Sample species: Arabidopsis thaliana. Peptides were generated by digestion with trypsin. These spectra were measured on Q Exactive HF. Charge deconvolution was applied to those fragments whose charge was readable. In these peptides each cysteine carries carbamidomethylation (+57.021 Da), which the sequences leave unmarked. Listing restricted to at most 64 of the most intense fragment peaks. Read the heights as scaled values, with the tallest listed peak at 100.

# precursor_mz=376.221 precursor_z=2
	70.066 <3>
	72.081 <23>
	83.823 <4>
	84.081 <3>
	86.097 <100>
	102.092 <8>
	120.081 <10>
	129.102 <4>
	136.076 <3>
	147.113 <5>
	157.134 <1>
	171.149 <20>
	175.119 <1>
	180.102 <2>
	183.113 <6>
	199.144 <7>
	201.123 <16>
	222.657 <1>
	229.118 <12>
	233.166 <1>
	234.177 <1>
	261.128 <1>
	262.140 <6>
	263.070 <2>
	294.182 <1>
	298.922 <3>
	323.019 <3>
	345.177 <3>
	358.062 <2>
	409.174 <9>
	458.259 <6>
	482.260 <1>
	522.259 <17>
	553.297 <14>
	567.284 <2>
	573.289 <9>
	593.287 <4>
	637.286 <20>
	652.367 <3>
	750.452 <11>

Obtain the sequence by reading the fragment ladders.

The precursor ion (m/z 376.221, charge 2+) has a neutral mass of 750.427 Da.

y series (read from the C-terminus; start 19.018, water plus a proton):
y1 147.113: +128.095 = K
y2 294.182: +147.069 = F
y4 482.260: +188.078 = a gap consistent with G + M, or S + T
y5 553.297: +71.037 = A
y6 652.367: +99.070 = V
MH+ - last y ion: 99.07 = V

The b ions, taken from the N-terminus, build up from a proton (1.007):
b2 199.144: +198.137 = a gap consistent with V + V
b? 458.259: +259.115 = a gap consistent with C(+57.02) + V, or M + Q
Mass difference, last b ion to MH+ minus H2O: 275.17 = a gap consistent with F + K

What the steps support is VVA<188.078>FK; they leave the rest open.

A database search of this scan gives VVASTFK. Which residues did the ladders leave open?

ST weighs 188.080, for the gap of 188.078.
The whole peptide comes to 750.428 Da, against 750.427 measured.

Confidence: 98%
Interpreted peaks:
mz,ion
147.113,y1
294.182,y2
482.260,y4
553.297,y5
652.367,y6
199.144,b2
458.259,b5
129.102,y1-H2O
171.149,a2
72.081,imm(V)
84.081,imm(K-NH3)
120.081,imm(F)